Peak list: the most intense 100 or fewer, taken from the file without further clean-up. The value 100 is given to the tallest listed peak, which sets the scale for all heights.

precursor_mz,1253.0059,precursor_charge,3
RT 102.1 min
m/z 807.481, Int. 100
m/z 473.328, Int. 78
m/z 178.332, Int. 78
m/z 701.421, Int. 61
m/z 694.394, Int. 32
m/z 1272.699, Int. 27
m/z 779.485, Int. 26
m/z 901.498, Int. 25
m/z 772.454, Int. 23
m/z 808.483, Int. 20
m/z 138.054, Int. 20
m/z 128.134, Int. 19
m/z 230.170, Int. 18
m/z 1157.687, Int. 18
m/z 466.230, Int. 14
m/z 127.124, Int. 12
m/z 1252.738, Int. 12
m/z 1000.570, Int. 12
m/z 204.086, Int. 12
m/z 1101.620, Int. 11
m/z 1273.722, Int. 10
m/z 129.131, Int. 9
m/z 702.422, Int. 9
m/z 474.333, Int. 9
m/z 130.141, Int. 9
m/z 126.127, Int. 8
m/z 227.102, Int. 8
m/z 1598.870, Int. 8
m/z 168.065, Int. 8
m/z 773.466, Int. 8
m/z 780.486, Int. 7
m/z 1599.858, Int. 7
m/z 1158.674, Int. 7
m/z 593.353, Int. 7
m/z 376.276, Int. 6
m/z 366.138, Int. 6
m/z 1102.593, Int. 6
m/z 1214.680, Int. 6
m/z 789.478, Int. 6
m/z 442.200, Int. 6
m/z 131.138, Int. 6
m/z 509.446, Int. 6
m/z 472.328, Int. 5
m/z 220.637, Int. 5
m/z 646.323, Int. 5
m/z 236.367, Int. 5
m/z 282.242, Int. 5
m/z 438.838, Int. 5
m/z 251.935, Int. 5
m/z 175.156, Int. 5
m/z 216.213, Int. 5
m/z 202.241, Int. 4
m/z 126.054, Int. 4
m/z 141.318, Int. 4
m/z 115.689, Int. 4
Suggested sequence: (+229.16)-K(+72.02)YTLPPGVDPTQVSSSLSPEGTLTVEAPMPK(+229.16) (prob. 0.40)
Precursor neutral mass: 3755.996 Da
Annotation: 126.127 [reporter ion] | 127.124 [reporter ion] | 128.134 [reporter ion] | 129.131 [reporter ion] | 130.141 [reporter ion] | 131.138 [reporter ion] | 227.102 [PE internal] | 230.170 [intact tag] | 376.276 [y1] | 466.230 [PPGVD internal] | 473.328 [y2] | 474.333 [y2 isotope] | 593.353 [b2] | 694.394 [b3] | 701.421 [y4] | 702.422 [y4 isotope] | 772.454 [y5] | 779.485 [a4] | 780.486 [a4 isotope] | 789.478 [b4-H2O] | 807.481 [b4] | 808.483 [b4 isotope] | 901.498 [y6] | 1000.570 [y7] | 1101.620 [y8] | 1157.687 [b8] | 1214.680 [y9] | 1272.699 [b9] | 1598.870 [b12]

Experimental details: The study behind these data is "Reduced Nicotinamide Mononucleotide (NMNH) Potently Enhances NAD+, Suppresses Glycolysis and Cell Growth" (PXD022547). The sample analysed here came from Homo sapiens. The sample: material: cultured cells. Peptides were produced with trypsin as the protease. Precursors were fragmented using HCD; instrument: Orbitrap Fusion Lumos.